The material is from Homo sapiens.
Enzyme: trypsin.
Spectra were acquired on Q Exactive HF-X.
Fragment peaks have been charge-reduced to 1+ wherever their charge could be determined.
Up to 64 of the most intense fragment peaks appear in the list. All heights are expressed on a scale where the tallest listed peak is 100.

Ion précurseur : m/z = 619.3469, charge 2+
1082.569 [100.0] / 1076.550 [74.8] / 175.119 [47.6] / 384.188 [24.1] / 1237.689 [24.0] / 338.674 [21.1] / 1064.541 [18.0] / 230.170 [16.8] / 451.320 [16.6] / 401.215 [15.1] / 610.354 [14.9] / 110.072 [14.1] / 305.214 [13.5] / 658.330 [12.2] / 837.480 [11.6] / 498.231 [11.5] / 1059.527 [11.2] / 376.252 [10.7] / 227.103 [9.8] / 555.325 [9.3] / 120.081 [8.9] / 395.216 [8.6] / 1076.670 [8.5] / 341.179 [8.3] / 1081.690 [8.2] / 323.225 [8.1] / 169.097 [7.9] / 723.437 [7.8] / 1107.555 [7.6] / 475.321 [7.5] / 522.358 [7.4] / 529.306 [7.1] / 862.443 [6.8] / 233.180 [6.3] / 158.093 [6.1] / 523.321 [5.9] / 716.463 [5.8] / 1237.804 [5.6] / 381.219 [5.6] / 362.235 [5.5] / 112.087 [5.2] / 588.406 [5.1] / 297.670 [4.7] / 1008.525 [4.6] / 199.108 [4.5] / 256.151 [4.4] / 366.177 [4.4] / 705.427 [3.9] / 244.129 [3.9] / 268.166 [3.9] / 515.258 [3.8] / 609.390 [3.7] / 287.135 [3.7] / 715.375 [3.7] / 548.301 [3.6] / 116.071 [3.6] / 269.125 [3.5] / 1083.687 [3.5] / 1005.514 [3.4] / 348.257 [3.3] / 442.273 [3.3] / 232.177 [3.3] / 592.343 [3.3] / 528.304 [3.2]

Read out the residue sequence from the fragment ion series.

Since the precursor at m/z 619.3469 has charge 2+, its neutral mass is 1236.679 Da.

Here is the y series, read from the C-terminus and starting from water plus a proton (19.018):
y1 175.119: +156.101 = R
y3 401.215: +226.096 = a gap consistent with E + P
y4 515.258: +114.043 = N
y6 715.375: +200.117 = a gap consistent with L/I + S, or T + V
y7 862.443: +147.068 = F
Step from the final y ion to the whole peptide (MH+): 375.24 = A with the terminal +304.21

Take a proton (1.007) as the start and read the b series from the N-terminus:
b1 376.252: +375.245 = A with the terminal +304.21
b2 523.321: +147.069 = F
b3 610.354: +87.033 = S
b4 723.437: +113.083 = L/I
b5 837.480: +114.043 = N
Remaining mass between the last b ion and MH+ - H2O: 382.20 = a gap of unknown composition

Reading, N- to C-terminus: [+304.2071]-AFSLN[226.096 Da]R (unresolved stretches are given as masses). L stands for leucine or isoleucine, which have the same mass.

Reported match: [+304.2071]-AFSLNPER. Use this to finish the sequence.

The gap of 226.096 is PE, calculated 226.095.
Peptide mass: 1236.679 Da (calculated).

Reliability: 99%
Fragment matches: y1 at 175.119; y3-NH3 at 384.188; precursor at 1237.689; y3 at 401.215; b3 at 610.354; cleaved tag at 305.214; b5 at 837.480; y4-NH3 at 498.231; b1 at 376.252; Imm-F at 120.081; b4 at 723.437; y7 at 862.443; y1-NH3 at 158.093; b2 at 523.321; Imm-R-NH3 at 112.087; b4-H2O at 705.427; y4 at 515.258; y2-NH3 at 287.135; y6 at 715.375; a1 at 348.257; b3-H2O at 592.343